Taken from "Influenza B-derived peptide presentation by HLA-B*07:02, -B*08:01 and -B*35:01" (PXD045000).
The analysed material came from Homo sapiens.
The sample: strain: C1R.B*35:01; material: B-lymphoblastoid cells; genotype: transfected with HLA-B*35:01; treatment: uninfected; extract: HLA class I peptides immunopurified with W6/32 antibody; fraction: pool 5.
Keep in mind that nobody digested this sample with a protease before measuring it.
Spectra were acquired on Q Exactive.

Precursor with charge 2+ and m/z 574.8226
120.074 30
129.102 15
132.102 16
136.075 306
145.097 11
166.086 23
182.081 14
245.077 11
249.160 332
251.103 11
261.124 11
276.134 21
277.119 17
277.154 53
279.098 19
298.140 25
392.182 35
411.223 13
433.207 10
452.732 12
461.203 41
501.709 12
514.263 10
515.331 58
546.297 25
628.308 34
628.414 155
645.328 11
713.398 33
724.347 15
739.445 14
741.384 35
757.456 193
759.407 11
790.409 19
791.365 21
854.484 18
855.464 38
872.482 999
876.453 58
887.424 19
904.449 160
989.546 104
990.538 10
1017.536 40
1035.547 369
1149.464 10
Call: LYDELRNLL
Certainty: high, 99%
Mods: none; Molecular formula: C52H85N13O16; Matched intensity: 87%; Bonds covered: 8 of 8; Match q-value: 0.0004; Protein's organism: Homo sapiens; Observed mass: 1147.631 Da
What each peak is:
mz,ion
132.102,y1
515.331,y4
628.414,y5
757.456,y6
872.482,y7
1035.547,y8
277.154,b2
392.182,b3
790.409,b6
904.449,b7
452.732,b7++
1017.536,b8
739.445,y6-H2O
855.464,y7-NH3
887.424,b7-NH3
249.160,a2
876.453,a7
989.546,a8
245.077,int DE
251.103,int YD-CO
279.098,int YD
514.263,int DELR
136.075,immonium Y